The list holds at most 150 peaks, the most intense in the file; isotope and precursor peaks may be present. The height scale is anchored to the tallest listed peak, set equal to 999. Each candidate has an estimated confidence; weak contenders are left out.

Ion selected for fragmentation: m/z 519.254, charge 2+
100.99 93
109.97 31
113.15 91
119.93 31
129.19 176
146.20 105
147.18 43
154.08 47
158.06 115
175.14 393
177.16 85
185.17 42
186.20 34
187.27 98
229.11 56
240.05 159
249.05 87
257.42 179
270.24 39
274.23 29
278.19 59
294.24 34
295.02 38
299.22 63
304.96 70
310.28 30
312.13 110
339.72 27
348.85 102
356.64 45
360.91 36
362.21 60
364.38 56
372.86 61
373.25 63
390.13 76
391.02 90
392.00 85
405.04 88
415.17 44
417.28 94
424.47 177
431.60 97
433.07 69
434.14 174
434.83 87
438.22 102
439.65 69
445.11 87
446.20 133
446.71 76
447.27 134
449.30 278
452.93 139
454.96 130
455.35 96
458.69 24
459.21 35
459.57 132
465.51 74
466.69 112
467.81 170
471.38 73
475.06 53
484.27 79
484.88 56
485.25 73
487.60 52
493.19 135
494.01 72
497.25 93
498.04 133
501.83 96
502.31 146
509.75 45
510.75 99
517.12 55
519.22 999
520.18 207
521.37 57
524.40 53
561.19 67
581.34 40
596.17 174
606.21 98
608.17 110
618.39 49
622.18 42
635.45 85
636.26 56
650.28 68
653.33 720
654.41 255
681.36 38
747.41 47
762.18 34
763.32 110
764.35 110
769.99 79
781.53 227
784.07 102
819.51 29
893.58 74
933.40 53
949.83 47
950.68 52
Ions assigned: 175.14 [y1]; 312.13 [y2]; 449.30 [y3]; 596.17 [y4]; 653.33 [y5]; 781.53 [y6]; 455.35 [y7 2+]; 129.19 [b2]; 294.24 [y2-H2O]; 240.05 [b3-NH3]; 100.99 [a2]; 229.11 [a3]; 654.41 [y5 13C]
Interpretation: AGQQGFHHR
Match confidence: 0.99
Mods: none | Chemical formula: C44H64N18O12 | Precursor neutral mass: 1036.493 Da

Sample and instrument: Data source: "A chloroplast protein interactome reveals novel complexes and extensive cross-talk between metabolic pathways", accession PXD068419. Organism(s): Chlamydomonas reinhardtii. Conditions of this sample: material: cells; genotype: expressing Venus-3xFLAG-tagged chloroplast protein; treatment: anti-FLAG affinity purification; medium: TP medium, air bubbling, 150 umol photons m-2 s-1 light; extract: FLAG pull-down eluate, in-gel tryptic digest. The sample was digested using trypsin. Mass spectrometer used: Orbitrap Fusion Lumos. MS2 resolution: low (0.5 m/z tolerance).